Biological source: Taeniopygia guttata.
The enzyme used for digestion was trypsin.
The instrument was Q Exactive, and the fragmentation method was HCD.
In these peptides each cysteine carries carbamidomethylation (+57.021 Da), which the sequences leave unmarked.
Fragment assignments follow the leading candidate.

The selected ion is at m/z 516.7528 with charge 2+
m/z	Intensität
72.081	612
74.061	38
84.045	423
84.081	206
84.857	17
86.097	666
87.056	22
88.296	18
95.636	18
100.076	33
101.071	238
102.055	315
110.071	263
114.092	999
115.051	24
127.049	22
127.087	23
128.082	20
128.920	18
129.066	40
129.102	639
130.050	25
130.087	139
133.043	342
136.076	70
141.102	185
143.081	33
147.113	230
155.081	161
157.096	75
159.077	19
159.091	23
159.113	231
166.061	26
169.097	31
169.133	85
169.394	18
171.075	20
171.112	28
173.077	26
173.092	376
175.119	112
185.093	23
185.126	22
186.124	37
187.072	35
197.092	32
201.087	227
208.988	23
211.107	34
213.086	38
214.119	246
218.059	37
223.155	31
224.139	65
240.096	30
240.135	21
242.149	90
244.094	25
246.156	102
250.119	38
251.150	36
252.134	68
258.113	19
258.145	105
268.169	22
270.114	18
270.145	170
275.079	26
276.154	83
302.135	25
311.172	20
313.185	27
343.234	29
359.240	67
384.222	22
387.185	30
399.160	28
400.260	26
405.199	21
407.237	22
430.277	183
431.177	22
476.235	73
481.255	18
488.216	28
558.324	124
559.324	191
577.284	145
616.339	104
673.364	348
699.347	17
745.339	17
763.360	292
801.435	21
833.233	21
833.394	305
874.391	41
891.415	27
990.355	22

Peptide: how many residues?
8 amino acid residues.

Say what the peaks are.
y1 at 147.113, y2 at 276.154, y3 at 405.199, y4 at 476.235, y5 at 577.284, y6 at 763.360, y7 at 891.415, b2 at 270.145, y1-18 at 129.102, y1-17 at 130.087, y2-18 at 258.145, y3-18 at 387.185, y7-17 at 874.391, b2-18 at 252.134, a1 at 114.092, a2 at 242.149, int TAE at 302.135, int TAEE at 431.177, int WTAE at 488.216, immonium V at 72.081, immonium T at 74.061, immonium E-18 at 84.045, immonium K-17 at 84.081, immonium Q at 101.071, immonium E at 102.055, immonium W at 159.091

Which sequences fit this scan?
[Acetyl]-VQWTAEEK - 0.99